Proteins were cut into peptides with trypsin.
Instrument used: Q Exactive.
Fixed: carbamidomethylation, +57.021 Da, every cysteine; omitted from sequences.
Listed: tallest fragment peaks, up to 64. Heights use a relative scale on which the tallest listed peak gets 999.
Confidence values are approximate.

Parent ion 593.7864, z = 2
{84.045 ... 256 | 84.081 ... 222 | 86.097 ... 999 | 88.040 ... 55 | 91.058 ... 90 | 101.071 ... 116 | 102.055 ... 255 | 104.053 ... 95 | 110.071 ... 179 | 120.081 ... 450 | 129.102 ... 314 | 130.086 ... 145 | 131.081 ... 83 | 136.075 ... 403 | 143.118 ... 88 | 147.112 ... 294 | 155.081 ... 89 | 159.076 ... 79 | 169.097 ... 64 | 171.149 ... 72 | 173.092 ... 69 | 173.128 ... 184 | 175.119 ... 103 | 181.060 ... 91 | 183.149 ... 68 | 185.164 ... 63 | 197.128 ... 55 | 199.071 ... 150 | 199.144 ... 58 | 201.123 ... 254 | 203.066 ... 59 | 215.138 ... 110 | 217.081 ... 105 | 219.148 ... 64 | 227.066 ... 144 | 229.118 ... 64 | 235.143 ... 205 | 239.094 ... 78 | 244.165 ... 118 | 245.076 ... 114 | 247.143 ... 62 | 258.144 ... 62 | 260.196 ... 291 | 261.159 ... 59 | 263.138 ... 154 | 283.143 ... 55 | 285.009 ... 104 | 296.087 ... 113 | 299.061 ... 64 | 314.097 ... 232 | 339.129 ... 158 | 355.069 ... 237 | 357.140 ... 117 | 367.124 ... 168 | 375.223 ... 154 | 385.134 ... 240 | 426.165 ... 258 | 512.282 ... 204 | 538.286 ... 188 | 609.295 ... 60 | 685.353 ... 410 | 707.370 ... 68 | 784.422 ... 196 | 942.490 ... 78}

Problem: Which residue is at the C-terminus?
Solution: Lysine, K.

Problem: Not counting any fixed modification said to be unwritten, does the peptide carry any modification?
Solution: Modifications to report: none.

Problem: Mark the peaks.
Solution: 147.112 -> y1; 260.196 -> y2; 375.223 -> y3; 538.286 -> y4; 685.353 -> y5; 784.422 -> y6; 942.490 -> y8; 245.076 -> b2; 129.102 -> y1-H2O; 130.086 -> y1-NH3; 227.066 -> b2-H2O; 314.097 -> b3-H2O; 385.134 -> b4-H2O; 102.055 -> a1; 217.081 -> a2; 131.081 -> int(SA-CO); 159.076 -> int(SA); 201.123 -> int(DL-CO); 203.066 -> int(DS); 219.148 -> int(VF-CO); 229.118 -> int(DL); 247.143 -> int(VF); 258.144 -> int(SAV); 426.165 -> int(FYD); 84.045 -> immonium E-H2O; 84.081 -> immonium K-NH3; 86.097 -> immonium L/I; 88.040 -> immonium D; 120.081 -> immonium F; 136.075 -> immonium Y

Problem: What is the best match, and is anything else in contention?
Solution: EDSAVFYDLK
Confidence: 0.99

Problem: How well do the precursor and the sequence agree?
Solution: Using the theoretical m/z of 593.7850, one obtains an error of +2.4 ppm.